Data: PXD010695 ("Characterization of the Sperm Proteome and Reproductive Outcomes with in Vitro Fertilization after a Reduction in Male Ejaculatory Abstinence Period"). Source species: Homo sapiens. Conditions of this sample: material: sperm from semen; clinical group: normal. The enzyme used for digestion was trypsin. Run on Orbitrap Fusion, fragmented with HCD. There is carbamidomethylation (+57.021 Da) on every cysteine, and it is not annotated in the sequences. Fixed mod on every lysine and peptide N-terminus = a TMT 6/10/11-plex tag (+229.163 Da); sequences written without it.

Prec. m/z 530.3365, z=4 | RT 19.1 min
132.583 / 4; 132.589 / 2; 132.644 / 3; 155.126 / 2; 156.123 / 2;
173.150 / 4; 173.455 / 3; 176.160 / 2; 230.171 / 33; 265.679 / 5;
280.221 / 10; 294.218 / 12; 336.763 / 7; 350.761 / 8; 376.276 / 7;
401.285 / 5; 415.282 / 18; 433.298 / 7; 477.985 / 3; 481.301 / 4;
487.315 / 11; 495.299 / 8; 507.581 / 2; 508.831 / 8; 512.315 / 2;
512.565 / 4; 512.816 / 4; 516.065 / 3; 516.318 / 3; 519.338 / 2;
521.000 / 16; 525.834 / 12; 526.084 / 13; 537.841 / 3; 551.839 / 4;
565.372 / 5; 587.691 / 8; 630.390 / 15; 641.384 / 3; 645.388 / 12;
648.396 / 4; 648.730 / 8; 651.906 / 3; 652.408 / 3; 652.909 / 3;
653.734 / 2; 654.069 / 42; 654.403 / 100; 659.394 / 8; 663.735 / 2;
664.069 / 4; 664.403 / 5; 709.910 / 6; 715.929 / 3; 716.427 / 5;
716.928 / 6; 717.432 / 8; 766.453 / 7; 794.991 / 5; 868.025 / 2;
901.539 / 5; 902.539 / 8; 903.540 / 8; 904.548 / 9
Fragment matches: 376.276: y1; 433.298: y2; 265.679: y3++; 659.394: y4; 508.831: y5++; 565.372: y6++; 645.388: y7++; 709.910: y8++; 766.453: y9++; 294.218: b1++; 350.761: b2++; 415.282: b3++; 495.299: b4++; 551.839: b5++; 487.315: b6+++; 794.991: b7++; 641.384: y4-H2O; 525.834: parent-H2O++++; 230.171: cleaved tag; 526.084: parent-H2O++++ isotope
Proposed sequence: KLECLKEPGK
Reliability: almost certain, 99%
PTMs: only the fixed ones | Molecular formula: C84[13C]16H172N18[15N]4O24S | Monoisotopic mass: 2117.3054 Da | Backbone bonds with an ion: 9 of 9 | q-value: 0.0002 | Species: Homo sapiens | Neutral mass: 2117.317 Da